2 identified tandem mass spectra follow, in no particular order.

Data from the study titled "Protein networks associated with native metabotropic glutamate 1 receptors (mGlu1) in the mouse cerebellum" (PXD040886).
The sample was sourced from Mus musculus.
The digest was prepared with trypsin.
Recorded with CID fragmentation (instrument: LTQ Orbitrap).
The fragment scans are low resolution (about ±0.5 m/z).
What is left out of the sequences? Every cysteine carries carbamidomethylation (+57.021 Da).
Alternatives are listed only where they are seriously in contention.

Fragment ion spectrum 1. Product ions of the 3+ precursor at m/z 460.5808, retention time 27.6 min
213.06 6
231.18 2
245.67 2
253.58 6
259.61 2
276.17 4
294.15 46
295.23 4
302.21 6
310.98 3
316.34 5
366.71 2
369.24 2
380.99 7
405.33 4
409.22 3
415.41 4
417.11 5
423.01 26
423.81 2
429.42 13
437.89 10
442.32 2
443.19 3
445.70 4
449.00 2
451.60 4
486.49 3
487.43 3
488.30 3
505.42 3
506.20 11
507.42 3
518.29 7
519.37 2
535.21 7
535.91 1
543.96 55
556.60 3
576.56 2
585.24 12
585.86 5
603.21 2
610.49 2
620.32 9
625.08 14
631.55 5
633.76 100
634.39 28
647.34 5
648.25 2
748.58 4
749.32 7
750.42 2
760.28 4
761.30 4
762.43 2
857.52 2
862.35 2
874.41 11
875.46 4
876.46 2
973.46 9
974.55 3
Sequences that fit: {"LPGHLLENPN[Deamidated]FK": 0.99}
Monoisotopic mass: 1378.7245 Da; Error: -2.8 ppm; From protein: Metabotropic glutamate receptor 1 (Grm1, P97772); Protein's organism: Mus musculus; Neutral mass: 1378.721 Da
Assigned peaks: y4^2 253.58, y2-H2O 276.17, y2 294.15, b6^2 316.34, b4 405.33, y3 409.22, y11^3 or y7-H2O^2 423.01, b8^2 437.89, y4 506.20, b5 518.29, b5+i 519.37, b10^2 543.96, y10^2 585.24, y5 620.32, y11-H2O^2 625.08, y11^2 633.76, y6 749.32, y6+i 750.42, y7 862.35, b8 874.41, b8+i 875.46

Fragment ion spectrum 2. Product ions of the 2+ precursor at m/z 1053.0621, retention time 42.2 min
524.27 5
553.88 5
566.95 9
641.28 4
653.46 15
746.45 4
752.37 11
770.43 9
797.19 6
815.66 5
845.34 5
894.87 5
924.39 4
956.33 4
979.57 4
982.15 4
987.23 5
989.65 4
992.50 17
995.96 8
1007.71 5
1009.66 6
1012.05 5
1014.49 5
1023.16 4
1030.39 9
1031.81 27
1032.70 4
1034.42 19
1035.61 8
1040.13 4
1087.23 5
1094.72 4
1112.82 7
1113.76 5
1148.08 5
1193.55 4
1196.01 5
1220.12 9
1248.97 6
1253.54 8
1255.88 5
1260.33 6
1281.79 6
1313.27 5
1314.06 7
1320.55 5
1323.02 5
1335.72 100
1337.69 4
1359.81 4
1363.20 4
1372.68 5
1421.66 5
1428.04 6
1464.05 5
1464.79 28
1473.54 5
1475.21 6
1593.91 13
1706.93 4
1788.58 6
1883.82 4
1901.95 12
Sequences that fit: {"VVTVLEEPFVM[Oxidation]VSENVLGK": 0.99}
Monoisotopic mass: 2104.1126 Da; Error: -1.4 ppm; From protein: Glutamate receptor ionotropic, delta-2 (Grid2, Q61625); Protein's organism: Mus musculus; Neutral mass: 2104.110 Da
Assigned peaks: y7 746.45, b7-H2O 752.37, b7 770.43, y9 992.50, b9 1014.49, y12 1335.72, b12 1359.81, y13 1464.79, y14 1593.91, y15 1706.93, b17 1901.95